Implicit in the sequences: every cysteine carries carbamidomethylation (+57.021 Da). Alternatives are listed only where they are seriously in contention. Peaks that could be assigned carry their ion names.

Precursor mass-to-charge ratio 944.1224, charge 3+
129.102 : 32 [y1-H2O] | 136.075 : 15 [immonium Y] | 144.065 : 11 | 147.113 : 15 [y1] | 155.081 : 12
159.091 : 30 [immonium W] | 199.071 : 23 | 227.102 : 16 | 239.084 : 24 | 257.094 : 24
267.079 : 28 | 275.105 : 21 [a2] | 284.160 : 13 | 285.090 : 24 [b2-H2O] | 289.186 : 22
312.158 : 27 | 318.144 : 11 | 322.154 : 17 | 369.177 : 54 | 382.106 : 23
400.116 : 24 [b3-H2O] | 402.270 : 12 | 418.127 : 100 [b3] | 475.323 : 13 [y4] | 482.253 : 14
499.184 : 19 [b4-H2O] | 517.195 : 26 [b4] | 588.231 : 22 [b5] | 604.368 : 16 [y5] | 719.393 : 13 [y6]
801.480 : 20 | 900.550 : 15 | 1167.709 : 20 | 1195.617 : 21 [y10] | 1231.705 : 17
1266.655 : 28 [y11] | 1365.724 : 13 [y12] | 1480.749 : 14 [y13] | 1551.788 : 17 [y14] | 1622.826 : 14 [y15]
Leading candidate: [+26.0157]-EM[+15.9949]DVAVWYTAAADVASFEIDESLKK
Certainty: 90%
Alternatives: -
Modifications: an acetaldehyde adduct on the N-terminus and oxidation on M2 | Calculated monoisotopic mass: 2829.3419 Da | Error: +1.2 ppm | Cleavages seen: 13 of 24 | Protein: KaiC-like domain-containing protein (TDE_1050, Q73NV2) | Position in protein: 156-180 | Species: Treponema denticola | Residues the ladder does not order: E1-D3, V6-A10, S16-I19, S22-K24

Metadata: Sampled organism(s): Treponema denticola ATCC 35405. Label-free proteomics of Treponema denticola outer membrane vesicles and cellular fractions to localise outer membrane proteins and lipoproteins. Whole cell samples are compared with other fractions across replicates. Experimental condition: strain: ATCC 35405. Enzyme used for proteolysis: trypsin. Data acquired on Q Exactive.